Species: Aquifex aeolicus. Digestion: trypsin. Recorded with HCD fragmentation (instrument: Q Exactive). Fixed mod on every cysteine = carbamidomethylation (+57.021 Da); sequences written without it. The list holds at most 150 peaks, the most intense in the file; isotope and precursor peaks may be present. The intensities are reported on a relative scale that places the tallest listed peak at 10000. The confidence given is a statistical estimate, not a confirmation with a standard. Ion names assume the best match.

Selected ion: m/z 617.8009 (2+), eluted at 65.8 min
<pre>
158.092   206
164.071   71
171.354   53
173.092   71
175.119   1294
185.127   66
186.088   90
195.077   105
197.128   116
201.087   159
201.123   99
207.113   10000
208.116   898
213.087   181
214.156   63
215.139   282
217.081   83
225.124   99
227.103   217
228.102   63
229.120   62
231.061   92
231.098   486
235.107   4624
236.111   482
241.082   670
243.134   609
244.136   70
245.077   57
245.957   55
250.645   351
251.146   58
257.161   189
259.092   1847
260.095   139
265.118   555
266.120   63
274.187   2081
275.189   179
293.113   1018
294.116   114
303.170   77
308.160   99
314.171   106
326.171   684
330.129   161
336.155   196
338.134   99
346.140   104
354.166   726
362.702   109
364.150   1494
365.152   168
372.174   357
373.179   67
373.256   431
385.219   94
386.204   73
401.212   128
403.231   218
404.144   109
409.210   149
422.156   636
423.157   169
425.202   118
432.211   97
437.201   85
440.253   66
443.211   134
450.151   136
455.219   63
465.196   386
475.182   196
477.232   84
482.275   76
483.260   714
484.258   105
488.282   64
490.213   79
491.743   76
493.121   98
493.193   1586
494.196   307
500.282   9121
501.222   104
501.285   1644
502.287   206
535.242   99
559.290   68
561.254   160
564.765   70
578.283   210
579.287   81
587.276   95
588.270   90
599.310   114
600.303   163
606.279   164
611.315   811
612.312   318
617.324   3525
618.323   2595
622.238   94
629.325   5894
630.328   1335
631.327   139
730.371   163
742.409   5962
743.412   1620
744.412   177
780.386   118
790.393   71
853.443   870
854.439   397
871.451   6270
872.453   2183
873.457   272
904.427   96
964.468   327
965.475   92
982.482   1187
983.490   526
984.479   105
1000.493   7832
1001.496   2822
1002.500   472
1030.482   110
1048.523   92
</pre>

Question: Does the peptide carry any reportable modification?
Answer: No, none to report.

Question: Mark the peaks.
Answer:
m/z 175.119: y1 +R
m/z 274.187: y2 +V
m/z 403.231: y3 +E
m/z 500.282: y4 +P
m/z 629.325: y5 +E
m/z 742.409: y6 +I
m/z 871.451: y7 +E
m/z 1000.493: y8 +E
m/z 235.107: b2 +AY
m/z 364.150: b3 +E
m/z 493.193: b4 +E
m/z 606.279: b5 +I
m/z 158.092: y1-NH3
m/z 257.161: y2-NH3
m/z 385.219: y3-H2O
m/z 386.204: y3-NH3
m/z 482.275: y4-H2O
m/z 483.260: y4-NH3
m/z 611.315: y5-H2O
m/z 362.702: y6-H2O(2+)
m/z 853.443: y7-H2O
m/z 982.482: y8-H2O
m/z 491.743: y8-H2O(2+)
m/z 346.140: b3-H2O
m/z 475.182: b4-H2O
m/z 588.270: b5-H2O
m/z 207.113: a2
m/z 336.155: a3
m/z 465.196: a4
m/z 578.283: a5
m/z 201.123: int EV-CO
m/z 215.139: int EI-CO
m/z 225.124: int EI-H2O
m/z 227.103: int EP
m/z 229.120: int EV
m/z 231.098: int EE-CO
m/z 241.082: int EE-H2O
m/z 243.134: int EI
m/z 259.092: int EE
m/z 265.118: int YE-CO
m/z 293.113: int YE
m/z 308.160: int PEV-H2O
m/z 326.171: int PEV
m/z 354.166: int EEI-H2O
m/z 372.174: int EEI
m/z 404.144: int YEE-H2O
m/z 422.156: int YEE
m/z 501.222: int EEIE
m/z 535.242: int YEEI
m/z 208.116: a2+i
m/z 236.111: b2+i
m/z 244.136: int EI+i
m/z 260.095: int EE+i
m/z 266.120: int YE-CO+i
m/z 275.189: y2+i
m/z 294.116: int YE+i
m/z 365.152: b3+i
m/z 373.179: int EEI+i
m/z 423.157: int YEE+i
m/z 494.196: b4+i
m/z 501.285: y4+i
m/z 502.287: y4+2i
m/z 579.287: a5+i
m/z 630.328: y5+i
m/z 631.327: y5+2i
m/z 743.412: y6+i
m/z 744.412: y6+2i
m/z 854.439: y7-H2O+i
m/z 872.453: y7+i
m/z 873.457: y7+2i
m/z 983.490: y8-H2O+i
m/z 1001.496: y8+i
m/z 1002.500: y8+2i

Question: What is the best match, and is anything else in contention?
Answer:
* AYEEIEPEVR - 0.99